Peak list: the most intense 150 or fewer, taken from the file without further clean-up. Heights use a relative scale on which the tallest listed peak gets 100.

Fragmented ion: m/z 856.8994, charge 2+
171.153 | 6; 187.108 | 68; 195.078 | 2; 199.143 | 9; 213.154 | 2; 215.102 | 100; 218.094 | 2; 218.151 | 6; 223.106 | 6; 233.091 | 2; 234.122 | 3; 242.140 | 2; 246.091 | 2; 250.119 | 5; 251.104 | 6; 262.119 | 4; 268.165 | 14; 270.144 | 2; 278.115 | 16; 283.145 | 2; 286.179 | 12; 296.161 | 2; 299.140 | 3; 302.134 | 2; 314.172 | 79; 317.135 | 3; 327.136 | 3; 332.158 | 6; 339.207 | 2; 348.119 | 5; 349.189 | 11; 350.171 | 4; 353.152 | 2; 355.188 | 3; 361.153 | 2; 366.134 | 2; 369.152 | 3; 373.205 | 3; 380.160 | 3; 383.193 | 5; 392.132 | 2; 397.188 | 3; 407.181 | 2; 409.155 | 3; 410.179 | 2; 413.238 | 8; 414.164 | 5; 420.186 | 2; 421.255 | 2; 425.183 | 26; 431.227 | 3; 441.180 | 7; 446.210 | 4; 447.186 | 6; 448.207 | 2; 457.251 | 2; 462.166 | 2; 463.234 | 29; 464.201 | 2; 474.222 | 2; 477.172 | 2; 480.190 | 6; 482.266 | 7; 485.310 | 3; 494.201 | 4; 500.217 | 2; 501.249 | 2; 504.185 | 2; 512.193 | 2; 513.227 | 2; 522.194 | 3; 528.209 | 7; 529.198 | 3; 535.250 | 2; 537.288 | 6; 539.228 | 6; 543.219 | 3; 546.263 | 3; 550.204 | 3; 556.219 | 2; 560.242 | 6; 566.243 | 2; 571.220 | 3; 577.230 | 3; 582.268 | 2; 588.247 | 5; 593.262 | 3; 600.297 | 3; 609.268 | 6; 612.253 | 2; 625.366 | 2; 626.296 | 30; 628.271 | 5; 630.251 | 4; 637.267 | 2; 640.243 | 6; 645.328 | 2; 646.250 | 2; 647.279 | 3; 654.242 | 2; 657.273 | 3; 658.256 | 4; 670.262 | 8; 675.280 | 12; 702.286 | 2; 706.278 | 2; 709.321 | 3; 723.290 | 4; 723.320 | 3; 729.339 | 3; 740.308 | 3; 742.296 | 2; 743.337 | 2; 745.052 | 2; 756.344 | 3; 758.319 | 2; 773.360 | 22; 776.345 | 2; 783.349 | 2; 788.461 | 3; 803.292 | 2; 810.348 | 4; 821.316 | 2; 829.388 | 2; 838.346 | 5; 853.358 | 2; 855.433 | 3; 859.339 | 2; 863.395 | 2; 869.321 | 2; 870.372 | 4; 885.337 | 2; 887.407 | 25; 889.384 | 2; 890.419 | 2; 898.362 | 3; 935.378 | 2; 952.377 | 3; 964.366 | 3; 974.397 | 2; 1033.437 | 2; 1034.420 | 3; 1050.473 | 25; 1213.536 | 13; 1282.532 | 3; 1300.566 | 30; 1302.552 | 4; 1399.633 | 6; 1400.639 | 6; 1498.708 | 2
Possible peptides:
1. DVVVSYYNFYNMAK - near certain
Modified residues: none
Calculated mass: 1711.7916 Da
Mass error: -4.3 ppm
Bond coverage: 11 of 13
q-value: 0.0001
Observed mass: 1711.784 Da
Order not fixed by the main ion series: D1-V2, A13-K14
Peak annotations:
- 218.151: y2
- 349.189: y3
- 463.234: y4
- 626.296: y5
- 773.360: y6
- 887.407: y7
- 1050.473: y8
- 1213.536: y9
- 1300.566: y10
- 1399.633: y11
- 1498.708: y12
- 215.102: b2
- 314.172: b3
- 413.238: b4
- 446.210: y4-NH3
- 609.268: y5-NH3
- 756.344: y6-NH3
- 870.372: y7-NH3
- 1033.437: y8-NH3
- 296.161: b3-H2O
- 482.266: b5-H2O
- 645.328: b6-H2O
- 187.108: a2
- 286.179: a3
- 199.143: int VV
- 218.094: int NM-CO
- 223.106: int SY-CO
- 233.091: int SY-H2O
- 234.122: int NF-CO
- 246.091: int NM
- 250.119: int YN-CO
- 251.104: int SY
- 262.119: int NF
- 278.115: int YN
- 299.140: int YY-CO
- 327.136: int YY
- 332.158: int VSY-H2O
- 350.171: int VSY
- 409.155: int YNM
- 414.164: int SYY
- 425.183: int YNF
- 441.180: int YYN
- 480.190: int YNMA
- 528.209: int SYYN
- 539.228: int NFYN
- 556.219: int FYNM
- 588.247: int YYNF
- 1400.639: y11 M+1

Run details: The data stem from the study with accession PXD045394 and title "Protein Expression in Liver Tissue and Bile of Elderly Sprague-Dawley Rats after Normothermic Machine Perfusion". Organism of origin: Rattus norvegicus. Sample conditions: strain: Sprague-Dawley; material: liver tissue. The proteins had been digested by trypsin. Instrument of acquisition: impact II.